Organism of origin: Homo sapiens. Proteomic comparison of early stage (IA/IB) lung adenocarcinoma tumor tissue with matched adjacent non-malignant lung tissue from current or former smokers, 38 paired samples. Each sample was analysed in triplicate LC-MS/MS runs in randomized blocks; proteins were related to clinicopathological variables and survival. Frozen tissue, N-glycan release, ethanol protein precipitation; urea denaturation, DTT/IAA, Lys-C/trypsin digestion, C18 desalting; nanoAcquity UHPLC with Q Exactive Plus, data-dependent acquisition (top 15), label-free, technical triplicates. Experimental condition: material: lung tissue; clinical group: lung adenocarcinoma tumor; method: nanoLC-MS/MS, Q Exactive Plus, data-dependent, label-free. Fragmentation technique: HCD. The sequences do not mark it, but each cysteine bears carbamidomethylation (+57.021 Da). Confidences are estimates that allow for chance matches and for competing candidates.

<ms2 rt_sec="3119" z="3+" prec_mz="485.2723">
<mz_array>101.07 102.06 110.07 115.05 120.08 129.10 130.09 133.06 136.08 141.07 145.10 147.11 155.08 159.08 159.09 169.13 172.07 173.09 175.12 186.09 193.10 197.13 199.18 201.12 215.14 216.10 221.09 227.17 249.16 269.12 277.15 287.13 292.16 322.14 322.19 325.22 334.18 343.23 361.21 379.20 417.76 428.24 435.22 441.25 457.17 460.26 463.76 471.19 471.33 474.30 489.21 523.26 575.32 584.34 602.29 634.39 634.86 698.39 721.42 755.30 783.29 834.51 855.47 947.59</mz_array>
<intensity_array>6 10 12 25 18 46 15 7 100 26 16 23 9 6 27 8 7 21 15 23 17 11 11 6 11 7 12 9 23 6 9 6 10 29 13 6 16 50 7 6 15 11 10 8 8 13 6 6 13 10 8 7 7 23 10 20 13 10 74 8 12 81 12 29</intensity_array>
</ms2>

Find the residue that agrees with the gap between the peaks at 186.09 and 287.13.
It works out to 101.04, which fits threonine (T) (residue mass 101.05).

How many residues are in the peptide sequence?
14 amino acid residues.

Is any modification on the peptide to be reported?
None.

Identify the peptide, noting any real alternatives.
GGATGYILSYKPVK
Assignment confidence: secure, 99%
Lower-ranked matches: none

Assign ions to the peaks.
  115.05 b_2
  129.10 y_1-H2O
  130.09 y_1-NH3
  136.08 immonium Y
  141.07 int(TG-H2O)
  145.10 int(AT-CO)
  147.11 y_1
  155.08 int(AT-H2O)
  159.08 int(TG)
  169.13 int(PV-CO)
  173.09 int(AT)
  186.09 b_3
  193.10 int(GY-CO)
  197.13 int(PV)
  199.18 int(IL-CO)
  201.12 int(LS)
  221.09 int(GY)
  227.17 int(IL)
  249.16 int(YI-CO)
  269.12 b_4-H2O
  277.15 int(YI)
  287.13 b_4
  292.16 int(YK)
  322.14 int(TGY)
  325.22 y_3-H2O
  334.18 int(GYI)
  343.23 y_3
  361.21 y_6 2+
  379.20 int(SYK)
  417.76 y_7 2+
  435.22 int(TGYI)
  471.33 y_4
  474.30 y_8 2+
  489.21 b_6-H2O
  584.34 y_10 2+
  602.29 b_7-H2O
  634.39 y_5
  634.86 y_11 2+
  721.42 y_6
  834.51 y_7
  947.59 y_8

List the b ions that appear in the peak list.
b2, b3 and b4.

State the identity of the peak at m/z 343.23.
m/z 343.23 is y_3: the last 3 residues (PVK), charge 1+.

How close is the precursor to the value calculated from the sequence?
Theoretical m/z 485.2732; mass error -1.8 ppm.